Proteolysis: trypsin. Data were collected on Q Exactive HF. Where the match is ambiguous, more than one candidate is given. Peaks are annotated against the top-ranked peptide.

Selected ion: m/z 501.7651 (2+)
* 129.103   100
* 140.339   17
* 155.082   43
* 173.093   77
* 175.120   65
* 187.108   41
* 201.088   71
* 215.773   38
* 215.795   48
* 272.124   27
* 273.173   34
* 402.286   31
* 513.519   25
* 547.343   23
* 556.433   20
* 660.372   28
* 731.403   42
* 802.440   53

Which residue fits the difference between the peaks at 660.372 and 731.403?
For a gap of 71.031, the match is alanine (A), with residue mass 71.037.

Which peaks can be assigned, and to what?
175.120 is y1; 402.286 is y3; 660.372 is y5; 731.403 is y6; 802.440 is y7; 201.088 is b2; 272.124 is b3; 173.093 is a2

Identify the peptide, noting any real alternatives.
AEAAEEVKR (0.99)

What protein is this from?
Mating alpha-pheromone PpgA (IFM53868_06018, A0ABQ1AXN2, Aspergillus udagawae), residues 79 to 87 (shared; other genes: 4).

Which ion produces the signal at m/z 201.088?
Peak m/z 201.088 -> b2: the first 2 residues (AE), charge 1+.